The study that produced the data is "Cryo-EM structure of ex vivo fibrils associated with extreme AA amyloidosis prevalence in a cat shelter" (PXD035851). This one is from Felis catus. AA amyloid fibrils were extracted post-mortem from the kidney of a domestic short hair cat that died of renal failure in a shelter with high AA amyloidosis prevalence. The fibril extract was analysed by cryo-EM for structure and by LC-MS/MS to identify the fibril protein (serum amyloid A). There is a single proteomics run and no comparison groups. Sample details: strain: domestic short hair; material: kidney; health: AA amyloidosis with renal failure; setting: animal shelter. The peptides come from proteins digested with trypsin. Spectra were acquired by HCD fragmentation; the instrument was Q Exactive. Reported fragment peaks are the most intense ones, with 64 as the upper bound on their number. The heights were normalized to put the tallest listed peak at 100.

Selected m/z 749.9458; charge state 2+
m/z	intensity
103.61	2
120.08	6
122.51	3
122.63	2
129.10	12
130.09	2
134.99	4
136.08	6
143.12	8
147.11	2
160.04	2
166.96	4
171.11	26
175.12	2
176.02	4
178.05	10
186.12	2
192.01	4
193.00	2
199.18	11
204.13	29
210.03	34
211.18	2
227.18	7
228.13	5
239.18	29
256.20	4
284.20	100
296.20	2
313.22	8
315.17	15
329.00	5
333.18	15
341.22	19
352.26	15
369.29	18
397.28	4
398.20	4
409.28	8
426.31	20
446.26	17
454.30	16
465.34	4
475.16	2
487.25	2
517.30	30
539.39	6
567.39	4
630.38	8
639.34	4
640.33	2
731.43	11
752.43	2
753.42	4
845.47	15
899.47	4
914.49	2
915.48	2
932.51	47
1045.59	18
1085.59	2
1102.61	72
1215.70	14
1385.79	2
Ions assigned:
y1: 147.11
y2: 204.13
y3: 333.18
y4: 446.26
y5: 517.30
y6: 630.38
y7: 731.43
y8: 845.47
y9: 932.51
y10: 1045.59
y11: 1102.61
y12: 1215.70
y14: 1385.79
b2: 171.11
b3: 284.20
b4: 397.28
b5: 454.30
b6: 567.39
y1-H2O: 129.10
y1-NH3: 130.09
y2-H2O: 186.12
y3-H2O: 315.17
y9-H2O: 914.49
y9-NH3: 915.48
y11-NH3: 1085.59
a2: 143.12
a3: 256.20
a4: 369.29
a5: 426.31
a6: 539.39
int LL-CO: 199.18
int LL: 227.18
int GLLG: 341.22
Ranking:
1) LGLLGLSNTIALEGK, 99%
PTMs: none
Chemical formula: C67H119N17O21
Theoretical neutral mass: 1497.8766 Da
Precursor error: +0.3 ppm
Backbone bonds with an ion: 14 of 14
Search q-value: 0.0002
From protein: Hydroxysteroid 17-beta dehydrogenase 4 (HSD17B4, A0ABI7YI61)
Organism: Felis catus
Precursor neutral mass: 1497.877 Da
Order not shown by the fragments: none